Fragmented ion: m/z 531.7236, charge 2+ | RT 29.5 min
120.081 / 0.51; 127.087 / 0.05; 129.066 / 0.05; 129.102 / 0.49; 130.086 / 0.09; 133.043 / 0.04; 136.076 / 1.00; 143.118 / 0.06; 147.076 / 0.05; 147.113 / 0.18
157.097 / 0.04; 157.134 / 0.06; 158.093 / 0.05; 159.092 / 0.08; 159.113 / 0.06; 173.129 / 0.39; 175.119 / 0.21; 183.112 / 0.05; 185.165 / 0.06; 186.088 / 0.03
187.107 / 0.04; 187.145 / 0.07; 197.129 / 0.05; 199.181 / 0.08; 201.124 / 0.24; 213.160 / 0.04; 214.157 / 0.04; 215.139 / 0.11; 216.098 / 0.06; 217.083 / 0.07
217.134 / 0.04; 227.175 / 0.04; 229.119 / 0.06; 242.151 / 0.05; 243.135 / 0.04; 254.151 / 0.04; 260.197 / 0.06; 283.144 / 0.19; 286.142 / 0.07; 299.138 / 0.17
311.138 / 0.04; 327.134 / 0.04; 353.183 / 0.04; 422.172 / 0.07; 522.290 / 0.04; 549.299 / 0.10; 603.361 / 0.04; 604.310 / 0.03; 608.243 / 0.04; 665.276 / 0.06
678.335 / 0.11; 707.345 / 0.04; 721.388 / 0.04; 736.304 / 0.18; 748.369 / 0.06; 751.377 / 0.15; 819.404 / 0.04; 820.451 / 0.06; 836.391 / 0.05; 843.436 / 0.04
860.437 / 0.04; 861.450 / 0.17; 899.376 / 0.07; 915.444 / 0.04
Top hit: YYAGWC[Carbamidomethyl]DK (prob. 99%)
PTMs: carbamidomethylation on C6; Precursor error: +4.7 ppm; Matched intensity: 38%; Bonds covered: 6 of 7; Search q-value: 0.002; Measured neutral mass: 1061.433 Da; Order taken from the database: C6-D7
Fragment annotation: 129.102 = y(1)-H2O | 130.086 = y(1)-NH3 | 133.043 = imm C(cam) | 136.076 = imm Y | 147.113 = y(1) | 159.092 = imm W | 299.138 = a(2) | 327.134 = b(2) | 422.172 = y(3) | 608.243 = y(4) | 665.276 = y(5) | 736.304 = y(6) | 899.376 = y(7)

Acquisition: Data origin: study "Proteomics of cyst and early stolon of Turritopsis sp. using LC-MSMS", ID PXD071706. Experimental condition: organism: Turritopsis sp; material: early stolon; treatment: mechanical injury. The peptides result from digestion with trypsin. Fragmentation by HCD; spectra measured on LTQ Orbitrap.